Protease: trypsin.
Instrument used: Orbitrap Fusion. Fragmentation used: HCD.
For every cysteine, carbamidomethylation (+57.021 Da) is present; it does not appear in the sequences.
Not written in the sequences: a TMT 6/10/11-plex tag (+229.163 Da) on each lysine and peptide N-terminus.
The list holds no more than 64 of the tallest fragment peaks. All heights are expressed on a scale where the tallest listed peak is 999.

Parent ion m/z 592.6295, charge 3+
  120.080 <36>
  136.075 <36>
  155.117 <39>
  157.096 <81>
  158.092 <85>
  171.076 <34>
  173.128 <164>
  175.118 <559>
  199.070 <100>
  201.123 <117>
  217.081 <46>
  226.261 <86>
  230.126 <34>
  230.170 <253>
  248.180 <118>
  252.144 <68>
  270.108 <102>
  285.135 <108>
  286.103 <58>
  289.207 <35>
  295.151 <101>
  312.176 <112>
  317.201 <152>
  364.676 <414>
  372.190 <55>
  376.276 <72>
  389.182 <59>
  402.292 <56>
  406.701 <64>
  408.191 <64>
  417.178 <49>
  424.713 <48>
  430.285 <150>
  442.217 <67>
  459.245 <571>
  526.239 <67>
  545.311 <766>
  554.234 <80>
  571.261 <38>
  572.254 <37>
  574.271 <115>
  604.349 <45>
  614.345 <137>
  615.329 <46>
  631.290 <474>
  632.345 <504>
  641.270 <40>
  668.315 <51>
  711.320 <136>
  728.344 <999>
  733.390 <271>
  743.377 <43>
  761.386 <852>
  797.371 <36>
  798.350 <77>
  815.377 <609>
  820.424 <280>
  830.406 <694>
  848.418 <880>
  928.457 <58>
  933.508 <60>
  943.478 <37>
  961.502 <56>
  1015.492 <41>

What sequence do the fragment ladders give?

With a charge of 3+, the precursor at m/z 592.6295 amounts to 1774.867 Da as a neutral molecule.

The y ions, taken from the C-terminus, build up from water plus a proton (19.018):
y1 175.118: +156.100 = R
y2 312.176: +137.058 = H
y3 459.245: +147.069 = F
y4 574.271: +115.026 = D
y5 631.290: +57.019 = G
y6 728.344: +97.054 = P
y7 815.377: +87.033 = S
y8 928.457: +113.080 = L/I
y9 1015.492: +87.035 = S
Whole peptide (MH+) minus the last y ion: 760.38 = unidentified residues

b-ion ladder, read starting at the N-terminus, from a single proton (1.007):
b1 317.201: +316.194 = S with the terminal +229.16
b2 430.285: +113.084 = L/I
b3 545.311: +115.026 = D
b4 632.345: +87.034 = S
b5 761.386: +129.041 = E
b6 848.418: +87.032 = S
b7 961.502: +113.084 = L/I

This spectrum was matched to SLDSESISPGDFHR, which has a computed mass of 1774.869 Da. The masses do not tell L from I, so that choice is not read from the ladders.

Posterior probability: 99%
Interpreted peaks: [(175.118, "y1"), (312.176, "y2"), (459.245, "y3"), (230.126, "y3²⁺"), (574.271, "y4"), (631.290, "y5"), (728.344, "y6"), (364.676, "y6²⁺"), (815.377, "y7"), (408.191, "y7²⁺"), (928.457, "y8"), (1015.492, "y9"), (317.201, "b1"), (430.285, "b2"), (545.311, "b3"), (632.345, "b4"), (761.386, "b5"), (848.418, "b6"), (961.502, "b7"), (158.092, "y1-NH3"), (295.151, "y2-NH3"), (442.217, "y3-NH3"), (711.320, "y6-NH3"), (797.371, "y7-H2O"), (798.350, "y7-NH3"), (743.377, "b5-H2O"), (830.406, "b6-H2O"), (289.207, "a1"), (402.292, "a2"), (604.349, "a4"), (733.390, "a5"), (820.424, "a6"), (933.508, "a7"), (173.128, "SI-CO internal"), (199.070, "SE-H2O internal"), (201.123, "SI internal"), (217.081, "SE internal"), (270.108, "PGD internal"), (285.135, "FH internal"), (417.178, "PGDF internal"), (554.234, "PGDFH internal"), (120.080, "Imm-F"), (230.170, "intact tag")]